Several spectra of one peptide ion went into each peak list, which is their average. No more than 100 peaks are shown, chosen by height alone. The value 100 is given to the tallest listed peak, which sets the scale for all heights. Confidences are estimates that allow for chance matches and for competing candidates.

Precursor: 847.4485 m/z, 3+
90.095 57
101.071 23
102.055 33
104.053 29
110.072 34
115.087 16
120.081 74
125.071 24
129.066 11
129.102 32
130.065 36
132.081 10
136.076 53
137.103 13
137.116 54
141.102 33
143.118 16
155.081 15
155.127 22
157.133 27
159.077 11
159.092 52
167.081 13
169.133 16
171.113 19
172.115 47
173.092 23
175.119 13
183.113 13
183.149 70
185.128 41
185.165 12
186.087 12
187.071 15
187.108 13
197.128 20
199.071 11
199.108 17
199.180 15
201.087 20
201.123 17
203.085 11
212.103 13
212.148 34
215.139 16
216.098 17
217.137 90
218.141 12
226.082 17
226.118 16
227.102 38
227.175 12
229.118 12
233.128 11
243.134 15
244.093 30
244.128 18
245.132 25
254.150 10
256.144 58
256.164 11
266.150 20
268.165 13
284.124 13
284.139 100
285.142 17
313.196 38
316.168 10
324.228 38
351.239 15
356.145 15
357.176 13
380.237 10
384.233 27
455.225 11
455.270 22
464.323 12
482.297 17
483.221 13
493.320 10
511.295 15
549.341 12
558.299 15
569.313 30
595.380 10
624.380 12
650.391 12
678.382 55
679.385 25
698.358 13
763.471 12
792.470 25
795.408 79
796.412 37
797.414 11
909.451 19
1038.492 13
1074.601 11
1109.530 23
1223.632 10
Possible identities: {"MIPAPLLGEIPWLAENPENAATGK[Label:13C(6)15N(2)]": "99%"}
Modifications: a heavy SILAC label on K24 | Elemental formula: C109[13C]6H182N26[15N]2O34S | Calculated mass: 2539.3236 Da | Bonds covered: 12 of 23 | Residues whose order the peaks leave open: M1-I2, P3-L13
Marked peaks:
mz,ion
155.127,y1
212.148,y2
313.196,y3
384.233,y4
455.270,y5
569.313,y6
698.358,y7
795.408,y8
909.451,y9
455.225,y9^2
1038.492,y10
1109.530,y11
245.132,b2
137.116,y1-H2O
217.137,a2
226.118,int. AAT-H2O
244.128,int. AAT
266.150,int. PAP
324.228,int. PLL
483.221,int. PENAA
549.341,int. PAPLLG
102.055,imm E
104.053,imm M
159.092,imm W
218.141,a2 isotope
796.412,y8 isotope
797.414,y8 2nd isotope

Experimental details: The material is from Escherichia coli. The spectra were recorded with HCD fragmentation.